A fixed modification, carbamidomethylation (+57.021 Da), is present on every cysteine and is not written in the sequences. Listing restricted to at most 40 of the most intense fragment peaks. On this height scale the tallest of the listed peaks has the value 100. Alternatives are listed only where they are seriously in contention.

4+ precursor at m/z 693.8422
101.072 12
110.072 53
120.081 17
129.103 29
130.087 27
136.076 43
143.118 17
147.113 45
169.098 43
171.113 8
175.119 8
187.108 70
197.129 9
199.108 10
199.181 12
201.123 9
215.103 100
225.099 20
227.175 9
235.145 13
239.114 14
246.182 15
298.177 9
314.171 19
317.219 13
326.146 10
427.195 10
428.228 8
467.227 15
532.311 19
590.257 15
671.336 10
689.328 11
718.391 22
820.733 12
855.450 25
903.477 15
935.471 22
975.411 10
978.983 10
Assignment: VDVYTTHSPAGTSVQNM(ox)LHWSQAVK (90%)
Mods: oxidation on M17
Chemical formula: C121H186N34O39S
Monoisotopic mass: 2771.3337 Da
Matched intensity: 80%
Cleavages seen: 10 of 24
Source protein: Lysosomal acid lipase/cholesteryl ester hydrolase (LIPA, P38571)
Protein positions: 277-301
Taxon: Homo sapiens
Measured neutral mass: 2771.340 Da
What each peak is:
147.11: y1
246.18: y2
317.22: y3
532.31: y5
718.39: y6
855.45: y7
428.23: y7^2+
935.47: y17^2+
978.98: y18^2+
215.10: b2
314.17: b3
129.10: y1-18
130.09: y1-17
903.48: y17-64^2+
187.11: a2
143.12: internal-AV-28
169.10: internal-PA
171.11: internal-AV
225.10: internal-HS
239.11: internal-TH
326.15: internal-THS
427.20: internal-TTHS
101.07: Imm-Q
110.07: Imm-H
136.08: Imm-Y

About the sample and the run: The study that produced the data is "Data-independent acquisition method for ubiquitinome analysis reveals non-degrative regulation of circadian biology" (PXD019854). Species: Homo sapiens. Recorded for this sample: strain: U2OS; material: cells; treatment: MG132 (proteasome inhibitor); dose: 10 µM; time: 4 h; medium: DMEM with 10% fetal bovine serum; extract: diGly (K-ε-GG) antibody enrichment; fraction: pool P1. Digestion of the proteins employed trypsin. Measured on Q Exactive (HCD).